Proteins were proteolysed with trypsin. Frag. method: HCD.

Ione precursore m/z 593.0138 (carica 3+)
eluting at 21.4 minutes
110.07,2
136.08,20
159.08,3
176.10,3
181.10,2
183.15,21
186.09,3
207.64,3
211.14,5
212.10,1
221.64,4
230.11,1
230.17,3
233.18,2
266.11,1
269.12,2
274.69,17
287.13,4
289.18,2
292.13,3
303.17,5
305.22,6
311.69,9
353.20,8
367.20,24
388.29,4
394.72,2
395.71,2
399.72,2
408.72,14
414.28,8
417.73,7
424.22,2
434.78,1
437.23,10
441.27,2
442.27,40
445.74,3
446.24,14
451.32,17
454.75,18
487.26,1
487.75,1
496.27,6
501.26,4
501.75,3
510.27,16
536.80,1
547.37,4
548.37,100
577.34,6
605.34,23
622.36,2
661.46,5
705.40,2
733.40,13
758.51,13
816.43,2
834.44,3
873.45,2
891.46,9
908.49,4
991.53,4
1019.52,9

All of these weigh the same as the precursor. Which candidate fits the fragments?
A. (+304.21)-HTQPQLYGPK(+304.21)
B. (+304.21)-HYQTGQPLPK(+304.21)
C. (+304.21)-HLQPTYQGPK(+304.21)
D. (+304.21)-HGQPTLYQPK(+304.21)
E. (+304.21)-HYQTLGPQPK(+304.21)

B; (+304.21)-HYQTGQPLPK(+304.21). How many b and y ions match? 6 for A, 17 for B, 5 for C, 5 for D and 11 for E.

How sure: very high, 99%
Identified fragments:
110.07  H immonium
136.08  Y immonium
159.08  int. TG
183.15  int. PL-CO
186.09  int. GQ
211.14  int. PL
212.10  int. QT-H2O
221.64  b1^2
230.11  int. QT
269.12  int. QTG-H2O
274.69  y2^2
287.13  int. QTG
292.13  int. YQ
303.17  b2^2
305.22  whole tag
367.20  b3^2
408.72  b4-H2O^2
414.28  a1
417.73  b4^2
437.23  b5-H2O^2
442.27  b1
446.24  b5^2
451.32  y1
501.26  b6-H2O^2
501.75  b6-NH3^2
510.27  b6^2
548.37  y2
577.34  a2
605.34  b2
661.46  y3
705.40  a3
733.40  b3
758.51  y4
816.43  b4-H2O
834.44  b4
873.45  b5-H2O
891.46  b5
991.53  a6
1019.52  b6